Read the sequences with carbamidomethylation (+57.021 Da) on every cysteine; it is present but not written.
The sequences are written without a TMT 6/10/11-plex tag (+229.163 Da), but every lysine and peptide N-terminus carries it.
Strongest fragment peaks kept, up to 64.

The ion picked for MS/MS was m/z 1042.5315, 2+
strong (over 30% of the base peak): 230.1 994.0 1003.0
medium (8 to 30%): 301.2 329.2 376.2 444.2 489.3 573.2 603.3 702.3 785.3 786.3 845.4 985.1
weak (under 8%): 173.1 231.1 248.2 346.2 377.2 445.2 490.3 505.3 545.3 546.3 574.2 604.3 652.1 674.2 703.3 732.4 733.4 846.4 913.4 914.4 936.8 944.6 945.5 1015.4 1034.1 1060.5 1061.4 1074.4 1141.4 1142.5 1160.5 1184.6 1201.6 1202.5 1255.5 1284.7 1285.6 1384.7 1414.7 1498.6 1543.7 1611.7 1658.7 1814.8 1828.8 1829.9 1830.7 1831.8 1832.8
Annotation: a1 at 301.2, b1 at 329.2, y1 at 376.2, y1 iso1 at 377.2, b2 at 444.2, b2 iso1 at 445.2, y2 at 489.3, y2 iso1 at 490.3, a3 at 545.3, b3 at 573.2, b3 iso1 at 574.2, y3 at 603.3, a4 at 674.2, b4 at 702.3, b4 iso1 at 703.3, y4 at 732.4, y4 iso1 at 733.4, b5-H3PO4 at 785.3, y5 at 845.4, y5 iso1 at 846.4, b6-H3PO4 at 913.4, y6 at 944.6, precursor-H3PO4(2+) at 994.0, b8-H3PO4 at 1141.4, b8-H3PO4 iso1 at 1142.5, y8-NH3 at 1184.6, y8 at 1201.6, y9-H3PO4 at 1284.7
Interpretation: VDEET(ph)QEVLENLK - firm
Modified residues: phosphorylation on T5; Calculated monoisotopic mass: 2083.0492 Da; Intensity explained: 57%; Bond coverage: 11 of 12; Source protein: 45 kDa calcium-binding protein (SDF4, Q9BRK5); Protein positions: 189-201; Observed mass: 2083.048 Da

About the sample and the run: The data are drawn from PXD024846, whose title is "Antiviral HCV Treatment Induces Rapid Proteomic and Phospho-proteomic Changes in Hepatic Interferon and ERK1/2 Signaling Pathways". The analysed material came from Homo sapiens. Sample conditions: material: liver biopsy; clinical group: chronic hepatitis C virus infection; treatment: before and after direct-acting antiviral therapy mixed in TMT plex. Instrument of acquisition: Orbitrap Fusion. Fragment m/z values are accurate only to about 0.5.